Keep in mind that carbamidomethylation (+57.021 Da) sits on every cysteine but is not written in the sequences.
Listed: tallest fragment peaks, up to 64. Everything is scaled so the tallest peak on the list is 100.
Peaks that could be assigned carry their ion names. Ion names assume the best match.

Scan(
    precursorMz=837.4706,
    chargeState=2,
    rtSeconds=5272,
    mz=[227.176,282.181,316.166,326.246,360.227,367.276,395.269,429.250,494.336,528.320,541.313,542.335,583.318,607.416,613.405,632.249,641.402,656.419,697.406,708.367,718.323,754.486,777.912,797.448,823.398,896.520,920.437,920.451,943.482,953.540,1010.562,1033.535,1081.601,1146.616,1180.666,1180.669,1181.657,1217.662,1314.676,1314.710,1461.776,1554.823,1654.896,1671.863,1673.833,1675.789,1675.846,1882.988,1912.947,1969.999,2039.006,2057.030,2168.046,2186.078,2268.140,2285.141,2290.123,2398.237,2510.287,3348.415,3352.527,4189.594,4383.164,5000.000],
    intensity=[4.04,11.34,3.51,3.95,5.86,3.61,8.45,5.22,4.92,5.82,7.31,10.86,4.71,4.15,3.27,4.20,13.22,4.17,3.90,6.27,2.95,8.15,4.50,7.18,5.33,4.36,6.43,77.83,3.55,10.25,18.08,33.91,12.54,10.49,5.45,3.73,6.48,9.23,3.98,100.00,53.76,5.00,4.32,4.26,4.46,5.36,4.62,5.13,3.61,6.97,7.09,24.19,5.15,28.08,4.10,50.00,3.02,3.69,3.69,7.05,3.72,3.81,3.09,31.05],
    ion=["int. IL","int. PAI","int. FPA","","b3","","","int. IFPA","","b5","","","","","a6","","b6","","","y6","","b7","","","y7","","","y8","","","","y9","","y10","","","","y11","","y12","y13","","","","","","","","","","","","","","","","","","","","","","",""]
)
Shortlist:
#1 VIFPAILPDTLATM[+15.9949]R, probability 0.99
Mods: oxidation on M14 | Molecular formula: C77H128N18O21S | Error: +2.6 ppm | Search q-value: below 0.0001 | Source protein: Medium-chain acyl-CoA ligase ACSF2, mitochondrial (BJG266_LOCUS15380, A0A814BA37) | Residues: 314-328

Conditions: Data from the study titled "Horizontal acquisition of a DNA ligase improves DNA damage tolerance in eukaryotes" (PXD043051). Sample origin: Adineta vaga. Experimental condition: material: whole animal soluble protein extract. Protease for the digest: trypsin. Note that the instrument was timsTOF Pro.